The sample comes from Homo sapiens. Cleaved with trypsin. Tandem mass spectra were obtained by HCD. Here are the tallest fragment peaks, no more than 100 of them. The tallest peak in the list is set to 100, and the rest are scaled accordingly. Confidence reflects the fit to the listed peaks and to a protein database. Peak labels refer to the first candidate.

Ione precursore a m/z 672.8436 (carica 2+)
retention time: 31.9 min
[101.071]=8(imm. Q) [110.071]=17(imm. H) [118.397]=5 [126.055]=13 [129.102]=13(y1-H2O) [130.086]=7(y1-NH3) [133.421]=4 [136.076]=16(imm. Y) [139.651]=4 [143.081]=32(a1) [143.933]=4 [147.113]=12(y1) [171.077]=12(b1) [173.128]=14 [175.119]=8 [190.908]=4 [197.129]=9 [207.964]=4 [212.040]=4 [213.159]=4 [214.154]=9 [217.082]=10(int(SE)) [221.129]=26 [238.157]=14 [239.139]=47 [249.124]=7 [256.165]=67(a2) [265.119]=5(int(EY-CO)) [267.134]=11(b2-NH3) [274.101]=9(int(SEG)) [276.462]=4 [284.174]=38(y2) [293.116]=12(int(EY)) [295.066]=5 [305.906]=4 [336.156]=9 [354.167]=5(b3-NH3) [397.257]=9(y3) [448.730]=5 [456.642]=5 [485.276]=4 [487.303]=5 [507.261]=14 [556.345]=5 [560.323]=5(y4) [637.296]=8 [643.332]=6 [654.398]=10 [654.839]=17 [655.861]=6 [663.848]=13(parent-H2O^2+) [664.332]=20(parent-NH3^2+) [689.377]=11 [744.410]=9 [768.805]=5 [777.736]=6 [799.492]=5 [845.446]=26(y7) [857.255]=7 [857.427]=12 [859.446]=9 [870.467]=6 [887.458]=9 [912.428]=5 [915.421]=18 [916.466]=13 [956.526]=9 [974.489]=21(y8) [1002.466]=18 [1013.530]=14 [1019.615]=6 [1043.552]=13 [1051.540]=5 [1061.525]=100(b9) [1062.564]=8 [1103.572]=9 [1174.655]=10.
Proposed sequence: (+42.01)-QISEGVEYIHK
P(correct): 0.99
Modified residues: acetylation on the N-terminus
Elemental formula: C60H93N15O20
Mass error: +0.4 ppm
From protein: Myosin light chain kinase, smooth muscle (MYLK, Q15746)
Protein positions: 1568-1578
Organism: Homo sapiens
Observed mass: 1343.673 Da